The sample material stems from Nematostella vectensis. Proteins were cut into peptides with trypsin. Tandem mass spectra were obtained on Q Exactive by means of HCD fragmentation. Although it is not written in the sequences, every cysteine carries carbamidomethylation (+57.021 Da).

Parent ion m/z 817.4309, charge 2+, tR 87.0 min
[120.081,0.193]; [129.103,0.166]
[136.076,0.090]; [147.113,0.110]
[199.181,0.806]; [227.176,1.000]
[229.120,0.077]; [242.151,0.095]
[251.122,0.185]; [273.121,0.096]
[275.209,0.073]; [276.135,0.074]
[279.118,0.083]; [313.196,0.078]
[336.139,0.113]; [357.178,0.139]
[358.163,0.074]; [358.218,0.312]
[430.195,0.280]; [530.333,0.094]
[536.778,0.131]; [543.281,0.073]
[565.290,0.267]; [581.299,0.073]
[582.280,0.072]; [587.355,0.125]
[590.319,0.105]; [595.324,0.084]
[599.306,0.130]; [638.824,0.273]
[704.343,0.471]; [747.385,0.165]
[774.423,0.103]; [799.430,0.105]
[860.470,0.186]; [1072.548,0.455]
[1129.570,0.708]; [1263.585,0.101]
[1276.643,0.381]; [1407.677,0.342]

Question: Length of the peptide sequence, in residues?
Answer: It has 15 residues.

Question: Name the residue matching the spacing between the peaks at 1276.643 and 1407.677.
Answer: Between the peaks lies a gap of 131.034, matching methionine (M), for which the residue mass is 131.040.

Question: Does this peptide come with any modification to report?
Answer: No, none.

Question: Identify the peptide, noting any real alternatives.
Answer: LIMFGPDICGPGTKK
Confidence: 0.99

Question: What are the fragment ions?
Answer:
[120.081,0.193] [immonium F]; [129.103,0.166] [y1-H2O]
[136.076,0.090] [unknown]; [147.113,0.110] [y1]
[199.181,0.806] [a2]; [227.176,1.000] [b2]
[229.120,0.077] [DI internal]; [242.151,0.095] [unknown]
[251.122,0.185] [MF-CO internal]; [273.121,0.096] [unknown]
[275.209,0.073] [y2]; [276.135,0.074] [unknown]
[279.118,0.083] [MF internal]; [313.196,0.078] [unknown]
[336.139,0.113] [MFG internal]; [357.178,0.139] [unknown]
[358.163,0.074] [unknown]; [358.218,0.312] [b3]
[430.195,0.280] [unknown]; [530.333,0.094] [y5]
[536.778,0.131] [y10 2+]; [543.281,0.073] [unknown]
[565.290,0.267] [y11 2+]; [581.299,0.073] [unknown]
[582.280,0.072] [unknown]; [587.355,0.125] [y6]
[590.319,0.105] [unknown]; [595.324,0.084] [unknown]
[599.306,0.130] [unknown]; [638.824,0.273] [y12 2+]
[704.343,0.471] [y13 2+]; [747.385,0.165] [y7]
[774.423,0.103] [unknown]; [799.430,0.105] [unknown]
[860.470,0.186] [y8]; [1072.548,0.455] [y10]
[1129.570,0.708] [y11]; [1263.585,0.101] [unknown]
[1276.643,0.381] [y12]; [1407.677,0.342] [y13]

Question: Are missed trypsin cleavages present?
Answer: Missed cleavages: 1; C-terminal to K14.

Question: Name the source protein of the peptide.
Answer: Calreticulin (NEMVEDRAFT_v1g61368, A7RK57), residues 100 to 114.